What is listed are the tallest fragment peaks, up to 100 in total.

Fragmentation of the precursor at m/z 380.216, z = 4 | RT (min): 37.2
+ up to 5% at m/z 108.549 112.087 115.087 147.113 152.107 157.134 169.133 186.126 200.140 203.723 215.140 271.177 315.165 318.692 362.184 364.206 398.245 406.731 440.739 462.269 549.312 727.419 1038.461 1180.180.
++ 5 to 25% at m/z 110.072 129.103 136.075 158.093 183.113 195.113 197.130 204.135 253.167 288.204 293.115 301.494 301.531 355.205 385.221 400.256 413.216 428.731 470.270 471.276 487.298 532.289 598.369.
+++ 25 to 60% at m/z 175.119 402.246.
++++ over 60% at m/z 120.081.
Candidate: LREAKEELFNLR, firm, 99%
Chemical formula: C67H112N20O20
Calculated mass: 1516.8362 Da
Matched intensity: 59%
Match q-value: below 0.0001
Protein match: Large ribosomal subunit protein uL29 (rpmC, A0ABY6IA89)
Taxon: Streptomyces peucetius
Residues the ladder does not order: L1-A4
Labelled peaks:
112.087  imm R-NH3
120.081  imm F
158.093  y1-NH3
175.119  y1
200.140  internal-AK
253.167  b2-NH3
271.177  y2-NH3
288.204  y2
355.205  b6-H2O++
364.206  b6++
385.221  y3-NH3
402.246  y3
428.731  b7++
470.270  b4
532.289  y4-NH3
549.312  y4
598.369  b5
727.419  b6

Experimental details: Source organism: Streptomyces peucetius subsp. caesius. Digestion was done with trypsin. The mass spectrometer used was Q Exactive HF, with HCD as the fragmentation method.